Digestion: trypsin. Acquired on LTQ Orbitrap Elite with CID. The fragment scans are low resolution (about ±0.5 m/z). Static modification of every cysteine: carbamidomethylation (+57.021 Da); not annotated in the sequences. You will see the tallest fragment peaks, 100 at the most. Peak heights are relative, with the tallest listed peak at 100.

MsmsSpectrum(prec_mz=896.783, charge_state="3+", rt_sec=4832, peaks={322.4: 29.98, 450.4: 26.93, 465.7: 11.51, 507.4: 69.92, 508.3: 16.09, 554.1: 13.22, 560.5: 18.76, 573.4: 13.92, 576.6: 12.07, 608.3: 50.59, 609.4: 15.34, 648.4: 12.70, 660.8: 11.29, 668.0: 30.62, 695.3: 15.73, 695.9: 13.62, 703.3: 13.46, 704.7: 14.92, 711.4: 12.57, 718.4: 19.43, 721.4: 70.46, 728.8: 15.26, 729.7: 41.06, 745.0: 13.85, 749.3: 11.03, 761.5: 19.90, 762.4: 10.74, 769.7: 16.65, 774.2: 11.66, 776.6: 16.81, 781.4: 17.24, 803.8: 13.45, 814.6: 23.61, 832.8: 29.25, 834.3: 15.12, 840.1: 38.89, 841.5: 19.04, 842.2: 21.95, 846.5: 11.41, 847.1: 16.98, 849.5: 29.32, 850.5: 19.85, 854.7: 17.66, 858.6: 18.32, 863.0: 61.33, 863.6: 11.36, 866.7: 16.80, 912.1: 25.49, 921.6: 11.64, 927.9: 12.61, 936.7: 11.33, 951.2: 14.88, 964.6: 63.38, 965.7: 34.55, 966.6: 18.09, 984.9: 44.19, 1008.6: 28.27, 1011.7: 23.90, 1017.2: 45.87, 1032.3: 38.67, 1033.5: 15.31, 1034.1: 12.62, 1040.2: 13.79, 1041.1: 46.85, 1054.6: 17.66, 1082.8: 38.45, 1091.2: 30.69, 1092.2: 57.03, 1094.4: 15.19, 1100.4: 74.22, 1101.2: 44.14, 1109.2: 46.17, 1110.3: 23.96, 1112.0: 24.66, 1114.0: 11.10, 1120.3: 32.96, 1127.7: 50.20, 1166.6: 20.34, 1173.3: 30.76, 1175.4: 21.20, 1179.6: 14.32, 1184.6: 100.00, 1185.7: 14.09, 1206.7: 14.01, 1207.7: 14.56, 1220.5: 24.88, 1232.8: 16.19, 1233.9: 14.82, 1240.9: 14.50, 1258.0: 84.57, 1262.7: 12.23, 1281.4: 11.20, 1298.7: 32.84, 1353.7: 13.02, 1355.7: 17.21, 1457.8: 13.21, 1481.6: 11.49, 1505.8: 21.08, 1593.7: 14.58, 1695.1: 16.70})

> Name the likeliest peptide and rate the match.
1. DIDKPPPNIELTGNGYNELTGQFR (0.99)

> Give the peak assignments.
1184.6 = y10; 1258.0 = b23 2+; 721.4 = y6; 507.4 = y4; 964.6 = y8; 863.0 = b16 2+; 608.3 = y5; 1127.7 = y9; 1041.1 = b19 2+; 1109.2 = y20 2+; 984.9 = b18 2+; 1032.3 = b19-H2O 2+; 1082.8 = b20-H2O 2+; 965.7 = y8 M+1; 1120.3 = b21 2+; 1298.7 = y11; 1173.3 = y21 2+; 849.5 = a8; 450.4 = y3; 560.5 = b10 2+; 1355.7 = y12; 1232.8 = b11; 508.3 = y4 M+1; 609.4 = y5 M+1; 1233.9 = b11 M+1; 1185.7 = y10 M+1; 695.9 = b13 2+; 648.4 = b6-H2O

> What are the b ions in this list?
b10, b11, b13, b16, b18, b19, b21 and b23.